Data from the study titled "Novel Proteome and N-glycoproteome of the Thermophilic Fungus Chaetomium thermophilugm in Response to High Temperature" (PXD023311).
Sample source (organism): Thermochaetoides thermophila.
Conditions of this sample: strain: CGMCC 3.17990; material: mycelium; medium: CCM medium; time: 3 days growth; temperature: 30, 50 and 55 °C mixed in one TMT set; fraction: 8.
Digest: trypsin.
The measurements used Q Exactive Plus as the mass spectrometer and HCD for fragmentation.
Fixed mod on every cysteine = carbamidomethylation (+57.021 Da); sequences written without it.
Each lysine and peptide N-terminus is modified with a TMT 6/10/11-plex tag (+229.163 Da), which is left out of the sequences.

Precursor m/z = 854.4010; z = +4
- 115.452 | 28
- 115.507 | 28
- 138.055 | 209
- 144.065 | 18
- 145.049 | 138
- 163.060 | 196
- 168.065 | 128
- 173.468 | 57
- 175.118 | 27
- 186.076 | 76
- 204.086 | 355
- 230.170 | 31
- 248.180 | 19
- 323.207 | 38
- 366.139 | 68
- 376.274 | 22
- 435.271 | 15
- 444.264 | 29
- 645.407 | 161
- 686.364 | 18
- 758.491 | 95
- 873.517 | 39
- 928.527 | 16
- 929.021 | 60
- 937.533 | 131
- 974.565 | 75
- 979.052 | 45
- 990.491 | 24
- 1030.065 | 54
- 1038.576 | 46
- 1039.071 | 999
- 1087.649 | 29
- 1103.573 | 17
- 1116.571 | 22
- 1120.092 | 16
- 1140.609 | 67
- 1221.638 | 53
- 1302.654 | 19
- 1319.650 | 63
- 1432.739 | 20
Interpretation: VDN(+1540.53)QTLTDIPLFLR - 90%
Modified residues: an N-glycan of composition HexNAc2Hex7 on N3
Calculated mass: 3413.5797 Da
Intensity explained: 76%
Bond coverage: 9 of 13
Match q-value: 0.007
Source protein: Probable alpha/beta-glucosidase agdC (CTHT_0050770, G0SD45)
Location: 795-808
Species: Chaetomium thermophilum
Observed mass: 3413.575 Da
What each peak is: 138.06 is ox HexNAc fragment, 144.07 is ox HexNAc fragment, 168.07 is ox HexNAc-2H2O, 175.12 is y1+, 186.08 is ox HexNAc-H2O, 204.09 is ox HexNAc, 230.17 is cleaved tag, 323.21 is y5++, 366.14 is ox HexHexNAc, 435.27 is y3+, 444.26 is b2+, 645.41 is y5+, 686.36 is b4+, 758.49 is y6+, 873.52 is y7+, 937.53 is Y0++, 974.57 is y8+, 1039.07 is Y1++, 1087.65 is y9+, 1116.57 is b8+, 1140.61 is Y2++, 1221.64 is Y3++, 1302.65 is Y4++